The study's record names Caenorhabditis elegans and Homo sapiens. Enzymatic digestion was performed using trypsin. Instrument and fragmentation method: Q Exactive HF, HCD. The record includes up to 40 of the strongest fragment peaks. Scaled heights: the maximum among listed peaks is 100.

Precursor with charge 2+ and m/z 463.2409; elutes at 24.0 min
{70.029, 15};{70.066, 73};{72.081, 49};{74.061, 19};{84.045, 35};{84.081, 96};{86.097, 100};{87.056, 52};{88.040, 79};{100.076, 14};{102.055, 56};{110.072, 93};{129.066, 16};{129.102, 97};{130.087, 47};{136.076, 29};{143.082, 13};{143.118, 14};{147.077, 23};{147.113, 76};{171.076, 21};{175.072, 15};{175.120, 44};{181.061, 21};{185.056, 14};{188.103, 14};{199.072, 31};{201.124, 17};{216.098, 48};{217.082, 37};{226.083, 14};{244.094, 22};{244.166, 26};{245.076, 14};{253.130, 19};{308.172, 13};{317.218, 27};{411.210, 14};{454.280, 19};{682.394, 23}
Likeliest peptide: NEDLHGLK (0.98)
PTMs: none; Elemental formula: C39H64N12O14; Calculated mass: 924.4665 Da; Precursor mass error: +0.8 ppm; Bond coverage: 4 of 7; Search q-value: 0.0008; Protein: Uncharacterized protein F54D1.6 (F54D1.6, Q20762); Species: Caenorhabditis elegans; Measured neutral mass: 924.467 Da; Order not fixed by the main ion series: N1-E2, D3-L4, G6-L7
Fragment annotation:
  84.05 imm(E-H2O)
  84.08 imm(K-NH3)
  86.10 imm(L/I)
  87.06 a1
  88.04 imm(D)
  102.06 imm(E)
  110.07 imm(H)
  129.10 y1-H2O
  130.09 y1-NH3
  147.11 y1
  216.10 a2
  226.08 b2-H2O
  244.09 b2
  308.17 internal LHG
  317.22 y3
  454.28 y4
  682.39 y6